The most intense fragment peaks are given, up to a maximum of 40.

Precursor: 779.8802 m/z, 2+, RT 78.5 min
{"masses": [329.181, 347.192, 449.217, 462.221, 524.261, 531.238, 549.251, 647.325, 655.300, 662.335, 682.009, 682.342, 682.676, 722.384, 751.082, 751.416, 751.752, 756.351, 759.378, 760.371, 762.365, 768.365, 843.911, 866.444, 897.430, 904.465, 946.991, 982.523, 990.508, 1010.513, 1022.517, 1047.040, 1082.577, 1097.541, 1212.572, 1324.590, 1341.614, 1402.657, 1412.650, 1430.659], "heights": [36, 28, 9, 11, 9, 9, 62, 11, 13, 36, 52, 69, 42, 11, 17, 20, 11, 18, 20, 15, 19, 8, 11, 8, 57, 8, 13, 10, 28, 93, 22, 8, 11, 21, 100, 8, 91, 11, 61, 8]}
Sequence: RYGFMEIISDEAK - firm
Formula: C69H107N17O22S
Error: -2.5 ppm
Share of listed intensity explained: 61%
Backbone bonds with an ion: 9 of 12
Observed mass: 1557.746 Da
Order not fixed by the main ion series: Y2-F4, E6-I7
Identified fragments:
ion	m/z
y3-H2O	329.181
y3	347.192
b7^2	449.217
y4	462.221
b4	524.261
y5-H2O	531.238
y5	549.251
b5	655.300
y6	662.335
b7	897.430
y8	904.465
a8	982.523
b8	1010.513
b9	1097.541
b10	1212.572
b11-NH3	1324.590
b11	1341.614
y12	1402.657
b12	1412.650

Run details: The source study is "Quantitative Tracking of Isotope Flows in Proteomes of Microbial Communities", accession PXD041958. Conditions of this sample: organism: acid mine drainage microbial community; material: biofilm; time: time point 0; setting: laboratory bioreactor, 40 °C, aerobic. Proteins were subjected to digestion with trypsin. Instrument: LTQ Orbitrap Velos; fragmentation: CID.